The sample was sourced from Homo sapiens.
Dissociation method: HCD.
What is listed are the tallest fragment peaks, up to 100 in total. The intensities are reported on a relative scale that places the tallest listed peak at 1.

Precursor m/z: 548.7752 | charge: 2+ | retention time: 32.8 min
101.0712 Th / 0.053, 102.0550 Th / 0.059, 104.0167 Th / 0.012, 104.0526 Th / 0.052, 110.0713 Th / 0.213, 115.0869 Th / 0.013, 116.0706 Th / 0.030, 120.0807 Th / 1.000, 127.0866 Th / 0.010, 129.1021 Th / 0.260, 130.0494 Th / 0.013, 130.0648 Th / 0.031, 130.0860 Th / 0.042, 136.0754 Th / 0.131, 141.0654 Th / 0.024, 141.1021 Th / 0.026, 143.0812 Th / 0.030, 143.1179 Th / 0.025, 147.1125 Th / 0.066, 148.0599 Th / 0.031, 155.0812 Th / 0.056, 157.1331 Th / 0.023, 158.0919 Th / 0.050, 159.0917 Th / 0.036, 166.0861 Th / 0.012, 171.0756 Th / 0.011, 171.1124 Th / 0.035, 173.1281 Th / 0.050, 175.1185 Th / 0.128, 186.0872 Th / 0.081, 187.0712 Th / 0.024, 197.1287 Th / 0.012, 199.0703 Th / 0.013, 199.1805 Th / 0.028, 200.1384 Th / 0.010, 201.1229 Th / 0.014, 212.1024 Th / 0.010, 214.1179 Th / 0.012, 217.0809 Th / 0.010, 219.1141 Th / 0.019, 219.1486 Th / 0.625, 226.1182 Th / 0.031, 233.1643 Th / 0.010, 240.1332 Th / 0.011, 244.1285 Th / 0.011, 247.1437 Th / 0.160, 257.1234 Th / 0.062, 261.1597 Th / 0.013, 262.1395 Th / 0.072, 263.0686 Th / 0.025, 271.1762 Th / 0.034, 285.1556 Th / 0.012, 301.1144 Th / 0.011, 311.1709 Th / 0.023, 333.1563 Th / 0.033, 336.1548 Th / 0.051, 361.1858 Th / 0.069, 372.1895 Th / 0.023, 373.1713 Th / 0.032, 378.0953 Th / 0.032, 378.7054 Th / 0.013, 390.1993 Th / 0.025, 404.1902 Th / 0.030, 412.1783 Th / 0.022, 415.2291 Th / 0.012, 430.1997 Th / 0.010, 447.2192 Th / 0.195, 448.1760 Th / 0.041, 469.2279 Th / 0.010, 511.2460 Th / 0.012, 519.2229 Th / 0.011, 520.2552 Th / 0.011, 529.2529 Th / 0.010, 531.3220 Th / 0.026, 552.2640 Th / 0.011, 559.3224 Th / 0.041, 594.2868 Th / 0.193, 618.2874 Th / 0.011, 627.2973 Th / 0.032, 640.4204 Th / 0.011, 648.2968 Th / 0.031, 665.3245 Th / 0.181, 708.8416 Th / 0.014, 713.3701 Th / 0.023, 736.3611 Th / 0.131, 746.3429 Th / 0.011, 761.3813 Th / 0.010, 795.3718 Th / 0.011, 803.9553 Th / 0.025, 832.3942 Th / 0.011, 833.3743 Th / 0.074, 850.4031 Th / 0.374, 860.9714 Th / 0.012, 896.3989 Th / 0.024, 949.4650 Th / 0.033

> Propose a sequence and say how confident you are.
FVNAAFGQDK
Confidence in the match: secure

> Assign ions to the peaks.
imm. F 120.0807
a2 219.1486
y8 850.4031
y1-18 129.1021
y4 447.2192
y5 594.2868
y6 665.3245
b2 247.1437
y7 736.3611
NA internal 186.0872
y8-17 833.3743
y2 262.1395
b3 361.1858
y1 147.1125
NAA internal 257.1234
imm. Q 101.0712
NA-28 internal 158.0919
y1-17 130.0860
FGQ internal 333.1563
y9 949.4650
y3-17 373.1713
y6-17 648.2968
AA internal 143.0812
NAAF internal 404.1902
y3 390.1993
y3-18 372.1895
AF internal 219.1141
AA-28 internal 115.0869
VN internal 214.1179
VNA internal 285.1556
GQD internal 301.1144
y2-18 244.1285
y8-18 832.3942

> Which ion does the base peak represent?
m/z 120.0807 = imm. F; the immonium ion of phenylalanine.

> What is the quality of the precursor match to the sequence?
Against the calculated m/z of 548.7747, the error is +0.9 ppm.